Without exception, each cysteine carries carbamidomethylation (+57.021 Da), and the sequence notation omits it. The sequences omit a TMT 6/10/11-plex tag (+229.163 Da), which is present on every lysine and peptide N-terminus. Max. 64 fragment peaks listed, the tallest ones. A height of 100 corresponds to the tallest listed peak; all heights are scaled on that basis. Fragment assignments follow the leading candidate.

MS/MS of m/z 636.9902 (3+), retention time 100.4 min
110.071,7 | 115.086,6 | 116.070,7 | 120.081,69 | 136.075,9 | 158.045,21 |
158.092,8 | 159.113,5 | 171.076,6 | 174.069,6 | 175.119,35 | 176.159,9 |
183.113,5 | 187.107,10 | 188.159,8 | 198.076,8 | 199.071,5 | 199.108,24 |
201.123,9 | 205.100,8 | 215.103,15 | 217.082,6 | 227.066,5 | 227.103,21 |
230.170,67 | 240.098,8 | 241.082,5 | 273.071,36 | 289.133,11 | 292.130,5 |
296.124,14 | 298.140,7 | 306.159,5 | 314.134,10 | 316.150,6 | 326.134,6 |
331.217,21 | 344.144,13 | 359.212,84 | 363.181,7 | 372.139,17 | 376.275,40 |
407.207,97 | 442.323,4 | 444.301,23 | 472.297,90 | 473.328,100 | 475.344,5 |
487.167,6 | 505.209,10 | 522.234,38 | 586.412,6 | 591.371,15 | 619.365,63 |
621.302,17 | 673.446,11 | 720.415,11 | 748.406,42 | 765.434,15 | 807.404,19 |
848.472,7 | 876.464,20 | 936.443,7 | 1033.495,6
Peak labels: 175.119 (y(1) +R), 306.159 (y(2) +M), 407.207 (y(3) +T), 522.234 (y(4) +N[Deamidated]), 621.302 (y(5) +V), 807.404 (y(7) +SV), 936.443 (y(8) +E), 1033.495 (y(9) +P), 359.212 (b(1) +E), 472.297 (b(2) +I), 619.365 (b(3) +F), 748.406 (b(4) +E), 876.464 (b(5) +Q), 158.092 (y(1)-NH3), 289.133 (y(2)-NH3), 505.209 (y(4)-NH3), 331.217 (a(1)), 444.301 (a(2)), 591.371 (a(3)), 720.415 (a(4)), 848.472 (a(5)), 159.113 (int. SV-CO), 187.107 (int. SV), 199.071 (int. ES-H2O), 199.108 (int. PE-CO), 215.103 (int. VN[Deamidated]), 217.082 (int. ES), 227.103 (int. PE), 296.124 (int. PES-H2O), 298.140 (int. ESV-H2O), 314.134 (int. PES), 316.150 (int. ESV), 120.081 (F immonium), 230.170 (intact tag)
Likeliest peptide: EIFEQPESVVN[Deamidated]TMR [99%]
Modifications: deamidation on N11
Calculated monoisotopic mass: 1907.9502 Da
Precursor mass error: -0.7 ppm
Explained intensity: 69%
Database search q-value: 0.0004
Organism: Homo sapiens
Measured neutral mass: 1907.949 Da
Order not fixed by the main ion series: S8-V9

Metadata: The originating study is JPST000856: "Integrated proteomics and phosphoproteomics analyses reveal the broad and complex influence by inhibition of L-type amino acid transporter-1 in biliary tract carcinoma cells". The sample was sourced from Homo sapiens. Recorded for this sample: strain: KKU-213; material: biliary tract cancer cells; extract: whole proteome. The digestion used trypsin. Instrument | Q Exactive.